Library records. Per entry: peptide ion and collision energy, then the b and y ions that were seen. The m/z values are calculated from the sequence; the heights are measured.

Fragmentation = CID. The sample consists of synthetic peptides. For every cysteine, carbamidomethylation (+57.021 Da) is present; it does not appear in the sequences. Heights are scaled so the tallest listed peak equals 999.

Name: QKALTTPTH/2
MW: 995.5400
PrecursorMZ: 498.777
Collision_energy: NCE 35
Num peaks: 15
156.0768 294 y1+
257.1244 118 y2+
328.1979 617 b3+
354.1772 793 y3+
370.7187 59 b7++
421.2425 264 b8++
434.7480 206 y8++
441.2820 264 b4+
455.2249 793 y4+
542.3297 88 b5+
556.2725 588 y5+
643.3774 147 b6+
669.3566 411 y6+
740.3937 999 y7+
841.4778 235 b8+

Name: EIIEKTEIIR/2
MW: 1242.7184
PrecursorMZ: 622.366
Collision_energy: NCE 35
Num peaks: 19
175.1190 20 y1+
243.1339 80 b2+
288.2030 20 y2+
356.2180 20 b3+
380.2398 50 y6++
401.2871 70 y3+
444.7611 30 y7++
485.2606 20 b4+
501.3031 300 y8++
530.3297 80 y4+
557.8452 100 y9++
613.3555 999 b5+
631.3774 240 y5+
714.4033 20 b6+
759.4723 200 y6+
843.4458 10 b7+
888.5149 190 y7+
1001.5990 90 y8+
1069.6140 10 b9+

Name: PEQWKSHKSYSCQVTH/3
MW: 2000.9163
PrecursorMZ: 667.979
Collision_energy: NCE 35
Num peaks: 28
227.1026 80 b2+
257.1244 70 y2+
355.1612 140 b3+
356.1928 50 y3+
447.2169 40 b7++
447.6924 20 y7++
484.2514 30 y4+
511.2643 559 b8++
541.2405 90 b4+
555.2559 260 y9++
623.7853 100 y10++
636.3120 270 b10++
644.2820 60 y5+
679.8280 30 b11++
731.3141 300 y6+
756.3675 30 b6+
759.8433 30 b12++
823.8726 60 b13++
824.3884 390 y13++
873.4069 420 b14++
888.4177 340 y14++
893.4265 120 b7+
894.3774 260 y7+
923.9307 999 b15++
952.9390 120 y15++
981.4095 390 y8+
1109.5044 40 y9+
1333.5953 10 y11+

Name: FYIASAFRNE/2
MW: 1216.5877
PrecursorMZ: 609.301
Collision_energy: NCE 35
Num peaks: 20
262.1034 137 y2+
311.1390 589 b2+
318.6586 11 y5++
397.6932 358 y7++
418.2045 252 y3+
424.2231 358 b3+
454.2352 147 y8++
478.7531 95 b8++
495.2602 326 b4+
535.7669 410 y9++
565.2729 925 y4+
582.2922 200 b5+
636.3100 431 y5+
653.3293 263 b6+
723.3420 978 y6+
794.3792 999 y7+
800.3978 105 b7+
907.4632 768 y8+
956.4988 326 b8+
1070.5417 126 b9+

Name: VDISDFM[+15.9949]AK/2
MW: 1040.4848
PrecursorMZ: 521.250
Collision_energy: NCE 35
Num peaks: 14
215.1026 342 b2+
328.1867 158 b3+
365.1853 53 y3+
414.2020 447 y7++
415.2187 79 b4+
471.7155 579 y8++
512.2537 579 y4+
530.2457 26 b5+
627.2807 315 y5+
714.3127 999 y6+
824.3495 53 b7+
827.3968 736 y7+
895.3866 26 b8+
942.4237 131 y8+

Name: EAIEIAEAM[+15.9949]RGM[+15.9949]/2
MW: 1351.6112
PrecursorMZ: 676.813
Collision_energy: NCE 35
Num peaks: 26
201.0870 30 b2+
223.0747 70 y2+
314.1711 170 b3+
379.1758 240 y3+
399.1677 30 y7++
443.2137 230 b4+
455.7097 60 y8++
520.2310 130 y9++
526.2112 330 y4+
556.2977 280 b5+
565.7792 30 b10++
576.7730 330 y10++
594.2899 80 b11++
597.2484 490 y5+
612.2916 210 y11++
627.3348 320 b6+
726.2909 549 y6+
756.3774 190 b7+
797.3281 999 y7+
827.4146 200 b8+
910.4121 370 y8+
974.4500 150 b9+
1039.4547 270 y9+
1130.5510 240 b10+
1187.5725 160 b11+
1223.5759 100 y11+

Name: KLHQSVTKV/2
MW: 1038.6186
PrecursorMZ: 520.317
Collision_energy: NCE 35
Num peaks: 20
223.6523 10 y4++
242.1863 60 b2+
246.1812 60 y2+
331.1976 10 y6++
347.2289 50 y3+
379.2452 90 b3+
397.7296 150 b7++
399.7271 110 y7++
446.2973 20 y4+
456.2691 140 y8++
461.7771 999 b8++
507.3038 40 b4+
533.3293 40 y5+
594.3358 20 b5+
661.3879 70 y6+
693.4042 180 b6+
794.4519 270 b7+
798.4468 160 y7+
911.5309 90 y8+
922.5469 20 b8+

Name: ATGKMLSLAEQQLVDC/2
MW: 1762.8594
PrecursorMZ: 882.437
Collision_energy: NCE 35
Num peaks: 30
294.0754 240 y2+
358.2085 50 b4+
393.1439 130 y3+
489.2490 70 b5+
506.2279 150 y4+
602.3331 629 b6+
629.8267 50 b12++
634.2865 210 y5+
686.3687 180 b13++
689.3651 280 b7+
735.9029 240 b14++
762.3451 270 y6+
767.8839 40 y13++
793.4163 529 b15++
796.3945 250 y14++
802.4492 999 b8+
846.9184 30 y15++
873.4863 410 b9+
891.3876 60 y7+
962.4247 619 y8+
1002.5289 400 b10+
1075.5088 230 y9+
1130.5874 370 b11+
1162.5409 569 y10+
1258.6460 300 b12+
1275.6249 70 y11+
1371.7301 350 b13+
1406.6654 40 y12+
1470.7985 739 b14+
1585.8254 70 b15+

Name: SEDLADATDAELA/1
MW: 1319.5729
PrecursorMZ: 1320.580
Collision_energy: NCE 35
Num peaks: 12
619.2933 20 y6+
631.2570 20 b6+
690.3304 30 y7+
702.2941 90 b7+
803.3417 90 b8+
805.3574 30 y8+
876.3945 20 y9+
918.3687 130 b9+
989.4786 200 y10+
1118.4484 769 b11+
1231.5325 999 b12+
1233.5481 20 y12+

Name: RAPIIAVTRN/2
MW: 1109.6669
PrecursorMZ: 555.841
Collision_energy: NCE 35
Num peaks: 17
228.1455 59 b2+
311.7054 29 b6++
325.1983 29 b3+
361.2396 29 b7++
390.2096 29 y3+
411.7634 88 b8++
438.2823 118 b4+
442.2716 118 y8++
477.7902 59 y9++
489.2780 59 y4+
489.8140 999 b9++
622.4035 206 b6+
673.3992 88 y6+
721.4719 264 b7+
822.5196 118 b8+
883.5359 323 y8+
954.5731 206 y9+

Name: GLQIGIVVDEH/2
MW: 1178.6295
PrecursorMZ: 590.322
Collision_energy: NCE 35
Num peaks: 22
171.1128 20 b2+
285.1194 60 y2+
299.1714 390 b3+
356.1872 20 y6++
384.6980 90 y7++
400.1463 390 y3+
412.2554 310 b4+
441.2400 10 y8++
469.2769 180 b5+
499.2147 490 y4+
505.2693 579 y9++
561.8113 140 y10++
582.3610 420 b6+
598.2831 470 y5+
681.4294 370 b7+
711.3672 290 y6+
768.3887 999 y7+
780.4978 370 b8+
881.4727 450 y8+
895.5247 60 b9+
1009.5313 30 y9+
1024.5674 30 b10+